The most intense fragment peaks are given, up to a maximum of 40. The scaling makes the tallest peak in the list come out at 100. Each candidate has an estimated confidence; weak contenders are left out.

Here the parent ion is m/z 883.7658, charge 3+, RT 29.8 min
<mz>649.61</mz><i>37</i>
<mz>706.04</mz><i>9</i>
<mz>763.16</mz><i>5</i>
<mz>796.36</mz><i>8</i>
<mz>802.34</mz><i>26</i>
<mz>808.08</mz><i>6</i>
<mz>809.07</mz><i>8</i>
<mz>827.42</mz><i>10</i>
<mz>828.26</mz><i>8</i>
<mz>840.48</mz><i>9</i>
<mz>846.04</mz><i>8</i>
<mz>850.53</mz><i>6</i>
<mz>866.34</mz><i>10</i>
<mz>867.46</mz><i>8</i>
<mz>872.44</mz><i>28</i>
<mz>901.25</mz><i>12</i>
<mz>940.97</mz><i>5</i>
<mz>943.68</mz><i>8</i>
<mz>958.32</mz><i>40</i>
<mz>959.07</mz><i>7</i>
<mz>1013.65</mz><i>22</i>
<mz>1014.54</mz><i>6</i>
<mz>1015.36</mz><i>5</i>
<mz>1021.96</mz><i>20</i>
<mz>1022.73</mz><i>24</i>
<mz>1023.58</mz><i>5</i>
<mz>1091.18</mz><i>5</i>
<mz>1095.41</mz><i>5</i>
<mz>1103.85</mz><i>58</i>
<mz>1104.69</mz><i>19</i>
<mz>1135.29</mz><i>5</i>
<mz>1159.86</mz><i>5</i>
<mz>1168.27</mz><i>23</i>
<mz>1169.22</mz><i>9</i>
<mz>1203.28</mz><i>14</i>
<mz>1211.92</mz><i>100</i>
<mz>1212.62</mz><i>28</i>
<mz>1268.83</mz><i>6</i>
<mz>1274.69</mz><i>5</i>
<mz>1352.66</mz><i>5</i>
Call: LNSEYQNFENLPSKQTYQNFGK, 0.99
Modified residues: none | Chemical formula: C118H173N31O39 | Intensity explained: 52% | Bond coverage: 11 of 21 | Protein match: DUF31 domain-containing protein (MHP7448_0611, Q4A7B5) | Residues: 67-88 | Species: Mesomycoplasma hyopneumoniae | Measured neutral mass: 2648.276 Da | Order taken from the database: P12-K22
Peak identities: 649.61: y11^2+, 706.04: y12^2+, 763.16: y13^2+, 827.42: y14^2+, 901.25: y15^2+, 958.32: y16^2+, 1021.96: y17^2+, 1103.85: y18^2+, 1168.27: y19^2+, 1211.92: y20^2+, 1268.83: y21^2+, 1352.66: b11

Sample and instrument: Species in the dataset: Mesomycoplasma hyopneumoniae J and Mesomycoplasma hyopneumoniae 7448. Cleaved with trypsin. Peptides were fragmented with CID and the spectra were recorded on LTQ Orbitrap Elite. Fragments were measured at unit resolution, so match them within 0.5 m/z.